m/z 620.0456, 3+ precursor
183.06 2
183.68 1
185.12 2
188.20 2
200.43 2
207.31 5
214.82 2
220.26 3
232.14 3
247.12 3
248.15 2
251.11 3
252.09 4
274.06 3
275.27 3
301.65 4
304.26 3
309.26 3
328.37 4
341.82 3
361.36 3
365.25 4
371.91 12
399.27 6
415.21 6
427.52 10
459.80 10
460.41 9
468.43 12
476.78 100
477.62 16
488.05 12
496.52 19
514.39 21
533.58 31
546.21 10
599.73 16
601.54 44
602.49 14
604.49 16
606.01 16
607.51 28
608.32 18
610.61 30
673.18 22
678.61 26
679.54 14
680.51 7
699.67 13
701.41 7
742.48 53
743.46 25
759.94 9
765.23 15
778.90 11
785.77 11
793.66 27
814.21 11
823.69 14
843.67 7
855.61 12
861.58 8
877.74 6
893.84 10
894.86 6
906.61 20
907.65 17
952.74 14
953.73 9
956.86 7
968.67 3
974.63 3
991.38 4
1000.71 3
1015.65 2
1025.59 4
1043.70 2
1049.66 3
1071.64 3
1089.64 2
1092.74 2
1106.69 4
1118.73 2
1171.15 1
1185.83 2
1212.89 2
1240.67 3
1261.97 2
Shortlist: {"AGSNLK[Label:13C(6)15N(2)]VDIPISGK[Label:13C(6)15N(2)]PLPK[Label:13C(6)15N(2)]": "99%"}
Mass error: -0.0 ppm; Bonds covered: 10 of 17; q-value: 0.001; Protein's organism: Mus musculus; Precursor neutral mass: 1857.115 Da; Order taken from the database: A1-N4, L5-K6, G13-P15, P17-K18
What each peak is: 476.78 y9^2 | 742.48 y7 | 533.58 y10^2 | 793.66 b8 | 678.61 b7 | 743.46 y7 isotope | 906.61 b9 | 765.23 y14^2 | 952.74 y9 | 679.54 b7 isotope | 371.91 y7^2 | 855.61 y8 | 427.52 y12^3 | 953.73 y9 isotope | 328.37 y6^2 | 365.25 y3 | 252.09 y2

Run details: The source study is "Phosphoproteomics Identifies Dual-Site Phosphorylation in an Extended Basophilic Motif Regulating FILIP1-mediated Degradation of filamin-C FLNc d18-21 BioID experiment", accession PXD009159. In terms of species, the sample is from Mus musculus. The sample: strain: C2; material: myotubes; treatment: electrical pulse stimulation 4 h; time: differentiation day 4; extract: streptavidin pull-down of biotinylated proteins; mixed conditions: BirA* control, BirA*-FLNc d18-21 with biotin, BirA*-FLNc d18-21 without biotin. Digested with trypsin. The mass spectrometer was LTQ Orbitrap Elite. Expect fragment mass errors of up to 0.5 m/z.